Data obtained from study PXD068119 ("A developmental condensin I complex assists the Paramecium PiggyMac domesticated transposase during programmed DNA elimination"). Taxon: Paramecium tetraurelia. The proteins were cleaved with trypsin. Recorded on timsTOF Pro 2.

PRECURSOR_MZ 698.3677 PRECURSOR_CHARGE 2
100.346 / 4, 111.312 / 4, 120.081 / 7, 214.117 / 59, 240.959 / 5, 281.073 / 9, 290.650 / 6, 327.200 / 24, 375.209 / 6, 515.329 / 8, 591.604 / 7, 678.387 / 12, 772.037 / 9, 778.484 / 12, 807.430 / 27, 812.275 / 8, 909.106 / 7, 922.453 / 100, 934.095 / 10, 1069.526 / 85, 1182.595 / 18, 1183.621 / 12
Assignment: VNLFDEYVQLR - confident, 99%
PTMs: none
Matched intensity: 77%
Peak assignments:
Imm-F	120.081
b2+	214.117
b3+	327.200
y4+	515.329
y5+	678.387
y6+	807.430
y7+	922.453
y8+	1069.526
y9+	1182.595